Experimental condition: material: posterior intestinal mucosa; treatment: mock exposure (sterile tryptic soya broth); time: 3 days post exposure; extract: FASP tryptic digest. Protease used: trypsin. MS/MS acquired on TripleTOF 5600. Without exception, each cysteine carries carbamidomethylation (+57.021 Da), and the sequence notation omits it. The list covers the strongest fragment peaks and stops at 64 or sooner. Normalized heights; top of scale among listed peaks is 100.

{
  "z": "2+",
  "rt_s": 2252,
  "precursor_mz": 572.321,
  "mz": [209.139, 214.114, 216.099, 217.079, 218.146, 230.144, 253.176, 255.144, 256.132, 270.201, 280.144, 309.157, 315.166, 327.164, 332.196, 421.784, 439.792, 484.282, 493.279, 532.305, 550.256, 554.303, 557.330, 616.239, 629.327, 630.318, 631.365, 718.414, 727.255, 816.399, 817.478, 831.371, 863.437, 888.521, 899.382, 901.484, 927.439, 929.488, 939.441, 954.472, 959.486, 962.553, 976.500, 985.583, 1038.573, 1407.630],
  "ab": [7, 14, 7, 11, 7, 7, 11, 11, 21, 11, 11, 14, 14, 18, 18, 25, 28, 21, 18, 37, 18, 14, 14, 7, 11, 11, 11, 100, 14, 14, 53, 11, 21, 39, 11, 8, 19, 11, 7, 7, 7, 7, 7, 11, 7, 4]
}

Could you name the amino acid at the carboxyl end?
Lysine, i.e. K.

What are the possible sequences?
TGPAVSVSINAK
Reliability: very high

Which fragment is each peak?
718.414 y7, 817.478 y8, 888.521 y9, 532.305 y5, 484.282 y10-H2O++, 256.132 b3, 332.196 y3, 327.164 b4, 493.279 y10++, 315.166 y3-NH3, 309.157 b4-H2O, 631.365 y6, 985.583 y10, 218.146 y2

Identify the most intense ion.
The ion y7 gives the peak at m/z 718.414; it corresponds to the last 7 residues (SVSINAK), charge 1+.

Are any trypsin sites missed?
No.

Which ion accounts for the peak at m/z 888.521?
The peak at m/z 888.521 is the ion y9, which here means the last 9 residues (AVSVSINAK), charge 1+.